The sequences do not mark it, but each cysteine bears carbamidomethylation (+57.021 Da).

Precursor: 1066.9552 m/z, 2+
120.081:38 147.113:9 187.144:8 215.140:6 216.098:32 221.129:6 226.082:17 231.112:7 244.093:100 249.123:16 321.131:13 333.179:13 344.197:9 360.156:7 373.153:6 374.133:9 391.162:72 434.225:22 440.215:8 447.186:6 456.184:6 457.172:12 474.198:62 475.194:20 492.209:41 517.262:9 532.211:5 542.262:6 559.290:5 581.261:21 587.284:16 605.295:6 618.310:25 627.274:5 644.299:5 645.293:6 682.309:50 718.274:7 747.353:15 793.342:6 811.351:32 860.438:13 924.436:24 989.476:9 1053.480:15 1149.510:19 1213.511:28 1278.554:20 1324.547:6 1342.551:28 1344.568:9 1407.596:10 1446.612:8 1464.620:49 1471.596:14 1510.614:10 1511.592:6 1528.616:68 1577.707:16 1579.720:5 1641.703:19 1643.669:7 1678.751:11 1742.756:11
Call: NEFTLGEECELETM[Oxidation]TGEK, probability 0.99
Mods: oxidation on M14
Error: +1.5 ppm
From protein: Fatty acid-binding protein, liver (Fabp1, P12710)
Position in protein: 61-78
Taxon: Mus musculus
Observed mass: 2131.896 Da
Order not shown by the fragments: N1-E2, G16-E17
What each peak is: 120.081 immonium F; 147.113 y1; 187.144 TL-CO internal; 215.140 TL internal; 216.098 a2; 221.129 FT-CO internal; 226.082 b2-H2O; 231.112 FT-H2O internal; 244.093 b2; 249.123 FT internal; 333.179 y3; 373.153 b3-H2O; 374.133 b3-NH3; 391.162 b3; 434.225 y4; 474.198 b4-H2O; 492.209 b4; 517.262 y5-CH4SO; 532.211 ECEL internal; 581.261 y5; 587.284 b5-H2O; 605.295 b5; 618.310 y6-CH4SO; 644.299 b6-H2O; 645.293 b6-NH3; 682.309 y6; 747.353 y7-CH4SO; 793.342 y7-H2O; 811.351 y7; 860.438 y8-CH4SO; 924.436 y8; 989.476 y9-CH4SO; 1053.480 y9; 1149.510 y10-CH4SO; 1213.511 y10; 1278.554 y11-CH4SO; 1324.547 y11-H2O; 1342.551 y11; 1407.596 y12-CH4SO; 1464.620 y13-CH4SO; 1471.596 y12; 1510.614 y13-H2O; 1511.592 y13-NH3; 1528.616 y13; 1577.707 y14-CH4SO; 1641.703 y14; 1678.751 y15-CH4SO; 1742.756 y15

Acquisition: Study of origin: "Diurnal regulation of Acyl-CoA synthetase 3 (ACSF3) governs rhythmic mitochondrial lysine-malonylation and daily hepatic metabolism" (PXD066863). Sample source (organism): Mus musculus. The peptides result from digestion with trypsin. Tandem mass spectra were obtained on Orbitrap Exploris 480 by means of HCD fragmentation.